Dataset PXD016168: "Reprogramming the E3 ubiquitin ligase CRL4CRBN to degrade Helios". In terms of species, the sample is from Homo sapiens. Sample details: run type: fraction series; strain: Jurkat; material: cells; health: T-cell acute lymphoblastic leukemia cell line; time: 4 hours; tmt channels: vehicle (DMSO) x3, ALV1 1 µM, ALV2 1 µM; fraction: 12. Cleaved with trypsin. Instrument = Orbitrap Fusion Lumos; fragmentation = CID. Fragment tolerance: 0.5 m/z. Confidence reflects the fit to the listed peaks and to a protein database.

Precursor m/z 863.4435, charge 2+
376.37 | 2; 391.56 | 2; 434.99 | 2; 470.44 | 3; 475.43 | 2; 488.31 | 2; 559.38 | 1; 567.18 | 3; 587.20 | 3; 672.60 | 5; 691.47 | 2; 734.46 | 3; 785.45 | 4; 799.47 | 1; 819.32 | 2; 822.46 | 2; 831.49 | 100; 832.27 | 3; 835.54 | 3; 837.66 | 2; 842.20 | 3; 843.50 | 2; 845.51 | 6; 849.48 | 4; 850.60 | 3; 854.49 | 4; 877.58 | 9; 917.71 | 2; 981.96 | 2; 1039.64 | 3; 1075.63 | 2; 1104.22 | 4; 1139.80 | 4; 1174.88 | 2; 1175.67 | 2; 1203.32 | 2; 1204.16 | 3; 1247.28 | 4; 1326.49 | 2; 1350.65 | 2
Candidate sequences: {"[TMT6plex]-EEVM[Oxidation]DWSEVK[TMT6plex]": 0.99}
Molecular formula: C70[13C]8H122N14[15N]2O25S
Theoretical neutral mass: 1724.8697 Da
Mass error: +1.6 ppm
Matched intensity: 65%
Bonds covered: 6 of 9
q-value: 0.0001
Protein match: Box C/D snoRNA protein 1 (ZNHIT6, Q9NWK9)
Residues: 144-153
Organism: Homo sapiens
Neutral mass: 1724.872 Da
Order not shown by the fragments: E1-E2, V3-M4, S7-E8
Fragment ions:
376.37 | 2 [y1]; 391.56 | 2 [n/a]; 434.99 | 2 [n/a]; 470.44 | 3 [b2-H2O]; 475.43 | 2 [y2]; 488.31 | 2 [b2]; 559.38 | 1 [a3]; 567.18 | 3 [n/a]; 587.20 | 3 [n/a]; 672.60 | 5 [n/a]; 691.47 | 2 [y4]; 734.46 | 3 [b4]; 785.45 | 4 [n/a]; 799.47 | 1 [n/a]; 819.32 | 2 [n/a]; 822.46 | 2 [n/a]; 831.49 | 100 [b5-H2O]; 832.27 | 3 [n/a]; 835.54 | 3 [n/a]; 837.66 | 2 [n/a]; 842.20 | 3 [n/a]; 843.50 | 2 [n/a]; 845.51 | 6 [n/a]; 849.48 | 4 [b5]; 850.60 | 3 [b5 13C]; 854.49 | 4 [prec-H2O^2]; 877.58 | 9 [y5]; 917.71 | 2 [n/a]; 981.96 | 2 [n/a]; 1039.64 | 3 [n/a]; 1075.63 | 2 [n/a]; 1104.22 | 4 [n/a]; 1139.80 | 4 [n/a]; 1174.88 | 2 [n/a]; 1175.67 | 2 [n/a]; 1203.32 | 2 [n/a]; 1204.16 | 3 [n/a]; 1247.28 | 4 [n/a]; 1326.49 | 2 [n/a]; 1350.65 | 2 [b9]